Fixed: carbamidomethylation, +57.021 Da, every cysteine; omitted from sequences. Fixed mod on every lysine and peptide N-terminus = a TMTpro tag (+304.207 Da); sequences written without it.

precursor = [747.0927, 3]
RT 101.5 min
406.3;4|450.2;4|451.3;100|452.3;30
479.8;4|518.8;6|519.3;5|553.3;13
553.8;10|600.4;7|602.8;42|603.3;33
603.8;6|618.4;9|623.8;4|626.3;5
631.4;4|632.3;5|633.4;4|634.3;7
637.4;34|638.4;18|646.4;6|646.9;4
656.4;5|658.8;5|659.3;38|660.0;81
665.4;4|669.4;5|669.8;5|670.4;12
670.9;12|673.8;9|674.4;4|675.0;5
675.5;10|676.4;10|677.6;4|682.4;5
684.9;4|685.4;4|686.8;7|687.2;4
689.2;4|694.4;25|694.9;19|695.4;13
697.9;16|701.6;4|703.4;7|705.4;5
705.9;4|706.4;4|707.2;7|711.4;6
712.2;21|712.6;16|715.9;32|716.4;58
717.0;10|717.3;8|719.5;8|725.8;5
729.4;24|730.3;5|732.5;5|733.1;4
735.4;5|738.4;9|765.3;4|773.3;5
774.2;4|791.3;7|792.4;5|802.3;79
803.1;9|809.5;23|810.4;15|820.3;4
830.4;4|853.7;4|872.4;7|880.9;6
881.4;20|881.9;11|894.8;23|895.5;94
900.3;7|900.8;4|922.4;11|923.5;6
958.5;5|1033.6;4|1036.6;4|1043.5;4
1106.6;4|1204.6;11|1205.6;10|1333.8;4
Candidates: {"AVAEPADFVLLDGWK": 0.99}
PTMs: only the fixed ones; Precursor error: +0.8 ppm; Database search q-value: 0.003; Source protein: O-methyltransferase (KY5_7513c, A0A291QLE1); Measured neutral mass: 2238.256 Da
Assignments: y1 451.3, y2 637.4, y3 694.4, y4 809.5, y5 922.4, b4 675.5, b7 958.5, b7²⁺ 479.8, b8²⁺ 553.3, b9 1204.6, b9²⁺ 602.8, b10²⁺ 659.3, b11²⁺ 716.4, b13²⁺ 802.3, b14²⁺ 894.8, y3-H2O 676.4, y1 13C 452.3, y2 13C 638.4, y4 13C 810.4, b9 13C 1205.6

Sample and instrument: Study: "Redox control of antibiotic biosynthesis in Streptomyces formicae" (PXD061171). Organism: Streptomyces formicae. Proteins were digested with trypsin. MS/MS on Orbitrap Eclipse, fragmentation by CID. Low-resolution MS/MS; allow 0.5 m/z on fragment masses.